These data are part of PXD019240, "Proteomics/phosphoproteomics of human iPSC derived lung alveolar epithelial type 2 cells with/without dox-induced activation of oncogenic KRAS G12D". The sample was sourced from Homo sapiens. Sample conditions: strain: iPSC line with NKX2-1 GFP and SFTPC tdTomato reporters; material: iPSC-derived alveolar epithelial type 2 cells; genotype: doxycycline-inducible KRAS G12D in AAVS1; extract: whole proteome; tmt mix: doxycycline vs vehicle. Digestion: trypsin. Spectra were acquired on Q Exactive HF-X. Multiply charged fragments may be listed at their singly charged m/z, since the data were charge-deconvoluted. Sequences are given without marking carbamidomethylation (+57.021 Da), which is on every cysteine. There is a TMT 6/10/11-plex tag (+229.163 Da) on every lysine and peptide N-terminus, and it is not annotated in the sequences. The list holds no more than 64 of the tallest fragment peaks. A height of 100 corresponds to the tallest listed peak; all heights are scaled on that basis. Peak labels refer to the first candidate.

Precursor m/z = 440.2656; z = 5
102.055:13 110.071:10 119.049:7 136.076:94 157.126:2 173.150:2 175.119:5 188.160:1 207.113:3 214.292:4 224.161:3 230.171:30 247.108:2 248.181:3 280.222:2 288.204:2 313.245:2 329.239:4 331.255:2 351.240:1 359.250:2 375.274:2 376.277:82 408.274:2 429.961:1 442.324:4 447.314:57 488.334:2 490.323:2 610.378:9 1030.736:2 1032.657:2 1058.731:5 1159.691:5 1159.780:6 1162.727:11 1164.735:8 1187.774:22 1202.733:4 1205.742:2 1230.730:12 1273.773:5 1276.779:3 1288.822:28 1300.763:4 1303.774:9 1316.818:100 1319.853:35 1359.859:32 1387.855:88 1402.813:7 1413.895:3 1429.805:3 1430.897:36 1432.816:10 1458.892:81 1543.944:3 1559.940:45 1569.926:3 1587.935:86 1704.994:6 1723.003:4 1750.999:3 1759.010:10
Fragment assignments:
1316.818  b5
136.076  immonium Y
1387.855  b6
1587.935  b8
376.277  y1
1458.892  b7
447.314  y2
1559.940  a8
1430.897  a7
1359.859  a6
230.171  cleaved tag
1288.822  a5
1187.774  b4
102.055  immonium E
610.378  y3
1159.780  a4
1058.731  b3
1723.003  a9
1569.926  b8-H2O
224.161  y2++
1750.999  b9
1030.736  a3
359.250  y1-NH3
351.240  b2++
Assignment: KNKEEAAEYAK (99%)
Formula: C87[13C]16H169N19[15N]4O28
Precursor error: -0.4 ppm
Cleavages seen: 9 of 10
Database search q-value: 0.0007
Protein: Small ribosomal subunit protein eS6 (RPS6, P62753)
Protein's organism: Homo sapiens
Neutral mass: 2196.292 Da